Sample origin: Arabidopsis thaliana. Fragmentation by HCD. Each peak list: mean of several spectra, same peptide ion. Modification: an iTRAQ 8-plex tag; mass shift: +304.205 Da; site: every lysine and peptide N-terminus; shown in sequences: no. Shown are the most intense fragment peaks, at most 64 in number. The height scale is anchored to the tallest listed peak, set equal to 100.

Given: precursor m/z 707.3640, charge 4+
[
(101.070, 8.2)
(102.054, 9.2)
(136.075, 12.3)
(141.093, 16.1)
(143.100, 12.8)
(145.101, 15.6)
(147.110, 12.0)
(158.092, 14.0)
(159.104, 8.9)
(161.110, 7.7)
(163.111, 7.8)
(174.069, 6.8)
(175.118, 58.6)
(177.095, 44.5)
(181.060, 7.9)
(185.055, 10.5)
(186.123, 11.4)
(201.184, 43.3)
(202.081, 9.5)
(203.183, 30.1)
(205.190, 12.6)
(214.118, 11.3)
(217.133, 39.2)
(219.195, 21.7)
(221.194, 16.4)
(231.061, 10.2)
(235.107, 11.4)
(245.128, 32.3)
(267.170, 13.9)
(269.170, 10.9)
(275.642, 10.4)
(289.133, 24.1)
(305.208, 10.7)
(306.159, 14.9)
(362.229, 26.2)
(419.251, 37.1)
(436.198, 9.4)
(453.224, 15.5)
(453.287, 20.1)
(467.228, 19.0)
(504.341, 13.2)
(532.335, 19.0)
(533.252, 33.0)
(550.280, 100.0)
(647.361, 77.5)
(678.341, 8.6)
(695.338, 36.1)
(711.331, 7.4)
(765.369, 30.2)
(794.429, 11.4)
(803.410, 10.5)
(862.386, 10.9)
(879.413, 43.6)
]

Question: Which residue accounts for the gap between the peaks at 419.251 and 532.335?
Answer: They sit 113.084 apart, and that matches leucine or isoleucine (L/I) (residue mass 113.084).

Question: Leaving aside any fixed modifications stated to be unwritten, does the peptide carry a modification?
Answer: Nope.

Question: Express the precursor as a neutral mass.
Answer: Mass (neutral) 2825.427 Da, computed as (m/z − 1.00728) × 4.

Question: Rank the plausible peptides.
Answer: GGLYFTKDDENVNSQPFMR
Confidence: 99%
Lower-ranked matches: none

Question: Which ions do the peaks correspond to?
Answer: 550.280 [y4], 175.118 [y1], 879.413 [y7], 217.133 [int. PF-CO], 419.251 [b2], 533.252 [y4-NH3], 245.128 [int. PF], 765.369 [y6], 362.229 [b1], 289.133 [y2-NH3], 532.335 [b3], 453.224 [y3], 306.159 [y2], 158.092 [y1-NH3], 504.341 [a3], 136.075 [immonium Y], 186.123 [int. NV-CO], 794.429 [b9-H2O++], 214.118 [int. NV], 862.386 [y7-NH3], 305.208 [intact tag], 275.642 [y4++], 231.061 [int. DD], 202.081 [int. NS], 436.198 [y3-NH3], 102.054 [immonium E], 678.341 [y5], 101.070 [immonium Q], 711.331 [y15+++]

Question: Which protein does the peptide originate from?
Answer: Putative uncharacterized mitochondrial protein AtMg00280 (AtMg00280, P93292), residues 27 to 45.

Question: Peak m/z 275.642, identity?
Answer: Peak at m/z 275.642, assigned y4++: the last 4 residues (PFMR), charge 2+.